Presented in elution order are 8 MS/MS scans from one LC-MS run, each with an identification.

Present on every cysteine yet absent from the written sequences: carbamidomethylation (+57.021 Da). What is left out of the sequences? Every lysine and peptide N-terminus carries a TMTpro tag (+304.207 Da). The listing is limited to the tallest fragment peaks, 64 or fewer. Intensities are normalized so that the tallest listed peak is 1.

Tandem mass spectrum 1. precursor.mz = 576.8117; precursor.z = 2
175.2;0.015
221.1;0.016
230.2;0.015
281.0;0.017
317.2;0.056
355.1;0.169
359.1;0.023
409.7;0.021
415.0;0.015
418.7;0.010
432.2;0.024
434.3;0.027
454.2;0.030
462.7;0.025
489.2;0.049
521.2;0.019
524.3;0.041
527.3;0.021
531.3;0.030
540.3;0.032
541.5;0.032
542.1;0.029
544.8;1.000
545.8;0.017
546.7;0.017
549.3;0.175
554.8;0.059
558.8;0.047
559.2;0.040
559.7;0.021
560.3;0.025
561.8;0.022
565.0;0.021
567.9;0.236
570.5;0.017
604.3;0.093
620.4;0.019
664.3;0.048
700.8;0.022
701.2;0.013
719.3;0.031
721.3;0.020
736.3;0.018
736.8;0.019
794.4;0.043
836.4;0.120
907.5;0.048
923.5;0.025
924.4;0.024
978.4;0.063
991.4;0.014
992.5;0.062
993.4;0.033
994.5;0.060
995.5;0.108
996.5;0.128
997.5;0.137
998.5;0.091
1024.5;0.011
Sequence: ETETAAAR, probability 90%
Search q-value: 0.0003
Ion assignments: y3 = 317.2 | b1 = 434.3 | y5 = 489.2 | precursor-H2O^2 = 567.9 | b3 = 664.3 | y7 = 719.3 | b5 = 836.4 | b6 = 907.5 | b7 = 978.4

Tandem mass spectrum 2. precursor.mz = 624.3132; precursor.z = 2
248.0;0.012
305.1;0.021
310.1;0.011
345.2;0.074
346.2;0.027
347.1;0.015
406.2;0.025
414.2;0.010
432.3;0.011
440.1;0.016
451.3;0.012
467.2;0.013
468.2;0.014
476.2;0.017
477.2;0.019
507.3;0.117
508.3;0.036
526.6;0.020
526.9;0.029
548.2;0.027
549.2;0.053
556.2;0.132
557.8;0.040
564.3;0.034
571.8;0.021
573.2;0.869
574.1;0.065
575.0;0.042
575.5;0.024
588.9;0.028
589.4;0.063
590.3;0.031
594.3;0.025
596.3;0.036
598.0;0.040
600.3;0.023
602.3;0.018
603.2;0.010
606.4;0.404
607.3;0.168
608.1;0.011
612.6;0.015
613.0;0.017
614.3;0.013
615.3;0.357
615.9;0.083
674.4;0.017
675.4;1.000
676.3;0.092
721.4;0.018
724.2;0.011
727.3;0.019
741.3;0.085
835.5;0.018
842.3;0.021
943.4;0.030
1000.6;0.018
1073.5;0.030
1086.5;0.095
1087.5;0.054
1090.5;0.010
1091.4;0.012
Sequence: TTPAPGNGND, probability 99%
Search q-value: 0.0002
Ion assignments: y3 = 305.1 | b1 = 406.2 | b2 = 507.3 | b2 iso1 = 508.3 | y6-NH3 = 556.2 | y6 = 573.2 | y6 iso1 = 574.1 | precursor-H2O^2 = 615.3 | b4 = 675.4 | b4 iso1 = 676.3 | y8 = 741.3 | y9 = 842.3 | b7 = 943.4 | b8 = 1000.6 | a9 = 1086.5

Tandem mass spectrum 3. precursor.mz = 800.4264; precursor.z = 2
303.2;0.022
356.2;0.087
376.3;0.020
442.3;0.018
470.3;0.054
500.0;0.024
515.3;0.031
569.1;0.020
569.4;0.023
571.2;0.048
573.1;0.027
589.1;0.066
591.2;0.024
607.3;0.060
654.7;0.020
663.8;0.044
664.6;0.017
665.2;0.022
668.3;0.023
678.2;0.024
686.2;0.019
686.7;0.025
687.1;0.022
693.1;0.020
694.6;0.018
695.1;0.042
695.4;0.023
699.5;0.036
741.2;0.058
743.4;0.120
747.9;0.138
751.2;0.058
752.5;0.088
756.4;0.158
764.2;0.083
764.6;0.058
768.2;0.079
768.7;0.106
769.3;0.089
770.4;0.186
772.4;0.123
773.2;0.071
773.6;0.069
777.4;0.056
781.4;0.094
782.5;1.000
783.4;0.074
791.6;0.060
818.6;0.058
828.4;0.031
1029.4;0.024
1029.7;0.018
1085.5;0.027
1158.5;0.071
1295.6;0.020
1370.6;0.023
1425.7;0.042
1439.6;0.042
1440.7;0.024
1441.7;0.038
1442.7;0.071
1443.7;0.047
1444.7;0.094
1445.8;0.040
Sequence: HEQEQEQLVR, probability 90%
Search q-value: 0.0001
Ion assignments: b1 = 442.3 | b2 = 571.2 | b3 = 699.5 | y6 = 772.4 | precursor-H2O^2 = 791.6 | b4 = 828.4 | y8 = 1029.4 | b6 = 1085.5 | y9 = 1158.5 | b9 = 1425.7

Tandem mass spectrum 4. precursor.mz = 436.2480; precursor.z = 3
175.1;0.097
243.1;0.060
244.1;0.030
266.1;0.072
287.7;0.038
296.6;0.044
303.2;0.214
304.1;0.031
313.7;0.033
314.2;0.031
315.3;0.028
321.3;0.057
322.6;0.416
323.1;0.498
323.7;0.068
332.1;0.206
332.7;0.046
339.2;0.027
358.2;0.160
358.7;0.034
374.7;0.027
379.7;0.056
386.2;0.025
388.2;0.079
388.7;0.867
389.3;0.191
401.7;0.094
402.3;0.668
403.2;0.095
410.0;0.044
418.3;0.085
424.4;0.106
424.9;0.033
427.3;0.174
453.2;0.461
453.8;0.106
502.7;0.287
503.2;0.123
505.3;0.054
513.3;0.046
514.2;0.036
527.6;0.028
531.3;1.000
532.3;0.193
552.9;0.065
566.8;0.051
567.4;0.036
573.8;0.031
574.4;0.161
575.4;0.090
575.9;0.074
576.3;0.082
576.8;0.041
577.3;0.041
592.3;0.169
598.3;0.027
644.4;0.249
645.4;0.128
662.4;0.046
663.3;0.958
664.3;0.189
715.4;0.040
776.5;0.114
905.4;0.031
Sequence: EASALEVQR, probability 99%
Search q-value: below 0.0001
Ion assignments: y1 = 175.1 | y4^2 = 266.1 | y2 = 303.2 | y5^2 = 322.6 | b4^2 = 332.1 | y6^2 = 358.2 | b5^2 = 388.7 | y7^2 = 401.7 | y3 = 402.3 | y3 iso1 = 403.2 | b6^2 = 453.2 | b7^2 = 502.7 | b2 = 505.3 | y4-H2O = 513.3 | y4 = 531.3 | y4 iso1 = 532.3 | b3-H2O = 574.4 | b3 = 592.3 | y5 = 644.4 | b4 = 663.3 | b4 iso1 = 664.3 | y6 = 715.4 | b5 = 776.5

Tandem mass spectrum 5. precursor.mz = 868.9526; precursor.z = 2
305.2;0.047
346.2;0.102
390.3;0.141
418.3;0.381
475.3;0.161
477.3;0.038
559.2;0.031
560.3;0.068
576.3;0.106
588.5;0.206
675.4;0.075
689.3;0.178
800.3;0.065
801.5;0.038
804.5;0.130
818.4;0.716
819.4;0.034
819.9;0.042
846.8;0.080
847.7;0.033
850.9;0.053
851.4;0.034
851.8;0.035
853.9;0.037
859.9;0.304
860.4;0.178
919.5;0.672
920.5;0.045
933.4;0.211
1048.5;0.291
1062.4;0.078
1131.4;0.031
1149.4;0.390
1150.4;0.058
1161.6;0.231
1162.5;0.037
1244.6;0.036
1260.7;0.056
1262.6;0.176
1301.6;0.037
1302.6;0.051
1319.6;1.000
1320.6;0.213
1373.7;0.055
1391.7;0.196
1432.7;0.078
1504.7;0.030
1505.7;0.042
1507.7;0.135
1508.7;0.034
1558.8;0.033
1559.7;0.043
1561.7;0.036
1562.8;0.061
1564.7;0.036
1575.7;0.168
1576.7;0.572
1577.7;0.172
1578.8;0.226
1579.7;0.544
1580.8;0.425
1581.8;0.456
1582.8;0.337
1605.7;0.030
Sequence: IGLSEDEITENGR, probability 99%
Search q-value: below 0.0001
Ion assignments: y3 = 346.2 | a1 = 390.3 | b1 = 418.3 | b2 or y4 = 475.3 | y5-NH3 = 559.2 | a3 = 560.3 | y5 = 576.3 | b3 = 588.5 | b4 = 675.4 | y6 = 689.3 | y7-H2O = 800.3 | y7-H2O iso1 = 801.5 | b5 = 804.5 | y7 = 818.4 | y7 iso1 = 819.4 | precursor-H2O^2 = 859.9 | b6 = 919.5 | b6 iso1 = 920.5 | y8 = 933.4 | b7 = 1048.5 | y9 = 1062.4 | y10-H2O = 1131.4 | y10 = 1149.4 | y10 iso1 = 1150.4 | b8 = 1161.6 | b8 iso1 = 1162.5 | y11 = 1262.6 | y12-H2O = 1301.6 | y12-NH3 = 1302.6 | y12 = 1319.6 | y12 iso1 = 1320.6 | b10-H2O = 1373.7 | b10 = 1391.7 | b11 = 1505.7 | b12 = 1562.8

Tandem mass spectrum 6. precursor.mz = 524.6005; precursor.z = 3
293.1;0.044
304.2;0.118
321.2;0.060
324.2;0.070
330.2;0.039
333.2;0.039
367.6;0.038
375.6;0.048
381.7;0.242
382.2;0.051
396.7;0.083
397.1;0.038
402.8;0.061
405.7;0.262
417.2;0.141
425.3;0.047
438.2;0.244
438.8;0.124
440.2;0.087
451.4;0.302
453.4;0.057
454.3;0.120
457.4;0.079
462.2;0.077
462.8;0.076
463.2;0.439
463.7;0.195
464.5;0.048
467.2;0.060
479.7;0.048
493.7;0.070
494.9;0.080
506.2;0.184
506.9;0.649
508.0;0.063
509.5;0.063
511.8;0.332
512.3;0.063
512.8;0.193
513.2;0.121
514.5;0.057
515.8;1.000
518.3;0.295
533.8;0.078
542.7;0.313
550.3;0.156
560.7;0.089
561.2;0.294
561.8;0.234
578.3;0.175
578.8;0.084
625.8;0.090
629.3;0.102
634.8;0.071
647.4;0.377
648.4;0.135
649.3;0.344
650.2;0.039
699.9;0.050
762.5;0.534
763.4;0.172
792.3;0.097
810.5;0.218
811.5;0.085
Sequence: DGGDLYETIER, probability 99%
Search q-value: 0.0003
Ion assignments: y2 = 304.2 | y5^2 = 324.2 | b5^2 = 381.7 | y6^2 = 405.7 | y3 = 417.2 | y7^2 = 462.2 | b6^2 = 463.2 | y4 = 518.3 | b8^2 = 578.3 | y5-H2O = 629.3 | b9^2 = 634.8 | y5 = 647.4 | y5 iso1 = 648.4 | b4 = 649.3 | b4 iso1 = 650.2 | b5 = 762.5 | b5 iso1 = 763.4 | y6 = 810.5 | y6 iso1 = 811.5

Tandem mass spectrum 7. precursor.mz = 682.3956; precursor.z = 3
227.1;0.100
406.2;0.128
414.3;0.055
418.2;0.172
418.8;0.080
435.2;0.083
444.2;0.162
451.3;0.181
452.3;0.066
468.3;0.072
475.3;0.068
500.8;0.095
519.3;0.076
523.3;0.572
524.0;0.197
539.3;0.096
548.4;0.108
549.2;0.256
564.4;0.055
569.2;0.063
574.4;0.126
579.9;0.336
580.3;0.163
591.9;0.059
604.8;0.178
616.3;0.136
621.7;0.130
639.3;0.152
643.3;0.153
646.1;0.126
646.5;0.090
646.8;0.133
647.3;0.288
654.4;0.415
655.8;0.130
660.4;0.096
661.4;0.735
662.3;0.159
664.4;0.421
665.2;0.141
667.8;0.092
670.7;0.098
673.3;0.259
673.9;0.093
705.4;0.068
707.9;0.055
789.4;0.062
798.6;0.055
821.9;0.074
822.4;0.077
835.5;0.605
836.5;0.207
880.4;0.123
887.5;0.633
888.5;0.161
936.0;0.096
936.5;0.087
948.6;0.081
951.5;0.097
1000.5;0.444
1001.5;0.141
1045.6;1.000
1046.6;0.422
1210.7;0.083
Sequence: TPASPELPLPVHVLDR, probability 99%
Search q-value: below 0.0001
Ion assignments: b1 = 406.2 | y7^2 = 418.2 | a2 = 475.3 | y9^2 = 523.3 | b8^2 = 549.2 | b3 = 574.4 | y10^2 = 579.9 | y5 = 639.3 | b4-H2O = 643.3 | b10^2 = 654.4 | b4 = 661.4 | b4 iso1 = 662.3 | b13^2 = 821.9 | y7 = 835.5 | y7 iso1 = 836.5 | b6 = 887.5 | b6 iso1 = 888.5 | b15^2 = 936.0 | y8 = 948.6 | b7 = 1000.5 | b7 iso1 = 1001.5 | y9 = 1045.6 | y9 iso1 = 1046.6 | b9 = 1210.7

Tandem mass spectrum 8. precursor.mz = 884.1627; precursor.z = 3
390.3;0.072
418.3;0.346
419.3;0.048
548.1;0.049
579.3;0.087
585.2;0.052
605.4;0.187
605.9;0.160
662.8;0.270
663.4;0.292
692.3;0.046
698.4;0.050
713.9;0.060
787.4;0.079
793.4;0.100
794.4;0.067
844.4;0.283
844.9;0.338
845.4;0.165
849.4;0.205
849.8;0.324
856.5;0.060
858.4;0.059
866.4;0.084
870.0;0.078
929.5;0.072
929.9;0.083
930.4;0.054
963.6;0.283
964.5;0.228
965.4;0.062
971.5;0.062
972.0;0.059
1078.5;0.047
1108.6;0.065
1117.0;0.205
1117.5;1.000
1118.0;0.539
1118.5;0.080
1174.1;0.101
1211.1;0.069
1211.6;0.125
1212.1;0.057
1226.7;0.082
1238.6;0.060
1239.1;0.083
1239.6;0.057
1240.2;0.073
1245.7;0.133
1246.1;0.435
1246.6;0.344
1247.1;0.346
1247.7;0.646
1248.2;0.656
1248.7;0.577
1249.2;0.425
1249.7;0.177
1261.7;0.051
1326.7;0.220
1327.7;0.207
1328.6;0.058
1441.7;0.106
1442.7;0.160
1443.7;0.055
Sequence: LPFKDDTFDAVTISFGLR, probability 99%
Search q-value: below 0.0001
Ion assignments: a1 = 390.3 | b1 = 418.3 | b1 iso1 = 419.3 | b4^2 = 548.1 | y5 = 579.3 | b5^2 = 605.4 | b6^2 = 662.8 | y6 = 692.3 | y7 = 793.4 | b9^2 = 844.9 | b11^2 = 929.9 | y9 = 963.6 | y10 = 1078.5 | y17^2 = 1117.5 | b17^2 = 1239.1 | y12 = 1326.7 | y12 iso1 = 1327.7 | y13 = 1441.7

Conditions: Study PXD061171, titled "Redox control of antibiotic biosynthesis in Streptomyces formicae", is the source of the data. The sample comes from Streptomyces formicae. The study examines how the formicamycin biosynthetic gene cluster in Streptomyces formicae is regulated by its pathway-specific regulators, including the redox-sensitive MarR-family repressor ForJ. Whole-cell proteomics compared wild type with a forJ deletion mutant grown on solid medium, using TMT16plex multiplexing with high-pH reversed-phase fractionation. Conditions of this sample: material: whole-cell biomass; medium: SFM agar; time: 5 days growth. Protein cleavage by trypsin. For these measurements the instrument was Orbitrap Eclipse and fragmentation was done by CID. Fragment tolerance: 0.5 m/z.